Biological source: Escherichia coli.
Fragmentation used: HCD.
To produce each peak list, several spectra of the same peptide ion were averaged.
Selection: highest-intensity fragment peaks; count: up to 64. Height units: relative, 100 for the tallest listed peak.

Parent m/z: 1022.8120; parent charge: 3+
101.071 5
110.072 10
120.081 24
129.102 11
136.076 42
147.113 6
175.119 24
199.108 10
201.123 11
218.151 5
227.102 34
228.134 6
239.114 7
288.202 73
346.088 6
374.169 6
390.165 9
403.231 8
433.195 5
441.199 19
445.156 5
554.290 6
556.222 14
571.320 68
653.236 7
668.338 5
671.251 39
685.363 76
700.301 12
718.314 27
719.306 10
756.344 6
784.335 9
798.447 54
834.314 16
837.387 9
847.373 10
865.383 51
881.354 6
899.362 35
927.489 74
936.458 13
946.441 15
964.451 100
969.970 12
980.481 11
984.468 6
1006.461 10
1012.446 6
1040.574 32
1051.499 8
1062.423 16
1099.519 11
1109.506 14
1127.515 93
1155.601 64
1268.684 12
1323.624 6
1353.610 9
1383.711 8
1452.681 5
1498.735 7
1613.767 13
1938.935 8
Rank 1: HTSFSSAFVYPEVDDDIDIEIN[Deamidated]PADLR, confident
Matched intensity: 59%
Protein match: Peptide chain release factor RF2 (prfB, P07012)
Order taken from the database: H1-T2, S3-A7, P11-E12, D14-N22, P23-A24
Ion assignments:
Imm-H 110.072
Imm-F 120.081
Imm-Y 136.076
y1 175.119
internal-PE-CO 199.108
internal-PE 227.102
b2 239.114
y2 288.202
internal-DDD 346.088
internal-YPE 390.165
y3 403.231
b8^2 433.195
internal-PEVD 441.199
internal-VDDD 445.156
y5-NH3 554.290
internal-PEVDD 556.222
y5 571.320
y6-H2O 668.338
internal-PEVDDD 671.251
b7-H2O 700.301
b7 718.314
b7 iso1 719.306
a8 837.387
b8-H2O 847.373
b8 865.383
a9 936.458
b9-H2O 946.441
b9 964.451
a10 1099.519
b10-H2O 1109.506
b10 1127.515
b12 1353.610
b13 1452.681